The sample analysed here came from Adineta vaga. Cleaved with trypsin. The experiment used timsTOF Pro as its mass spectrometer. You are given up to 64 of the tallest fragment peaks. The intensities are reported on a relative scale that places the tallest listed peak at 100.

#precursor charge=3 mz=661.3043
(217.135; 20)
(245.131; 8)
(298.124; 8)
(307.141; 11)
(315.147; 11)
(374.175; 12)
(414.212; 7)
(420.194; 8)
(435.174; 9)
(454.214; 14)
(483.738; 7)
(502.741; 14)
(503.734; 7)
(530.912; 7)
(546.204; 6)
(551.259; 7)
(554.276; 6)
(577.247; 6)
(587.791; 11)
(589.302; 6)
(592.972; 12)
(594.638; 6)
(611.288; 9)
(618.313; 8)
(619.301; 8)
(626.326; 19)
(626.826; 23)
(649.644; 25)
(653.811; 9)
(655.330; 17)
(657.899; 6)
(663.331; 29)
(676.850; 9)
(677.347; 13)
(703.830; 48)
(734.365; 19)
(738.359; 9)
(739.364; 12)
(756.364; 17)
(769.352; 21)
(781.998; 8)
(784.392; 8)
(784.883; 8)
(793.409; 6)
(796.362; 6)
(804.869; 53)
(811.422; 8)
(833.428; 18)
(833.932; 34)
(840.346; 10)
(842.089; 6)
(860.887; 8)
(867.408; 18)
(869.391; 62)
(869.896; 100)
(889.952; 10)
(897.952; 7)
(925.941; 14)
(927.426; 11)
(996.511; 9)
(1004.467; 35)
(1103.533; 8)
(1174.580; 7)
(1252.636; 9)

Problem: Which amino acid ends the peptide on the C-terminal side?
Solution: Lysine, K.

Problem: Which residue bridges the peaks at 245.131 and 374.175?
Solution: Spacing 129.044 -> glutamate (E), residue mass 129.043.

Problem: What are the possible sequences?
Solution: MLEAMTMAVHEGNIFC[Carbamidomethyl]K [99%]

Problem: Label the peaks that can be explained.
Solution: 307.141 y2; 454.214 y3; 738.359 y6; 867.408 y7; 1004.467 y8; 502.741 y8^2+; 1103.533 y9; 1174.580 y10; 587.791 y10^2+; 703.830 y12^2+; 769.352 y13^2+; 804.869 y14^2+; 869.391 y15^2+; 925.941 y16^2+; 245.131 b2; 374.175 b3; 796.362 y14-NH3^2+; 860.887 y15-NH3^2+; 217.135 a2; 435.174 int(AMTM); 869.896 y15^2+ isotope
Apparently also in the isolation window: WQVVDTPGILDHSLEDR, 3+, precursor 660.66. Ions: 315.147 b2; 414.212 b3; 619.301 y5; 756.364 y6; 996.511 b9